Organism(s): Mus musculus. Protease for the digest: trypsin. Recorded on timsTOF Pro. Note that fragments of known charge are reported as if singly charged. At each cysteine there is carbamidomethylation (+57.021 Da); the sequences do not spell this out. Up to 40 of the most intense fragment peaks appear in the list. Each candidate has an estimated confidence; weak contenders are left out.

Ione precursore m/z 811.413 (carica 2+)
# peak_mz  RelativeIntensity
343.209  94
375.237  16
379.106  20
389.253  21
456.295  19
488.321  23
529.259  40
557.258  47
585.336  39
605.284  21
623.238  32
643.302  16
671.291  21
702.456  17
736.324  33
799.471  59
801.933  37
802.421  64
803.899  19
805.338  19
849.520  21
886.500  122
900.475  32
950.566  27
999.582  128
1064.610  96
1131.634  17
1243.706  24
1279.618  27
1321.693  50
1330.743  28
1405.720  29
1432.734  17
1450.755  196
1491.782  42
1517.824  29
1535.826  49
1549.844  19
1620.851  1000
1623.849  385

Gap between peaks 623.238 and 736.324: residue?
The residue matching the gap of 113.086 is leucine or isoleucine (L/I), residue mass 113.084.

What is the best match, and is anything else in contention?
MCSLMLSK(hib)ELPAR [fairly high]

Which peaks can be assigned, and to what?
mz,ion
999.582,y8
886.500,y7
343.209,y3
799.471,y6
585.336,y5
736.324,b6
623.238,b5
1330.743,y11
1279.618,b10
1243.706,y10
379.106,b3
456.295,y4
805.338,b7-H2O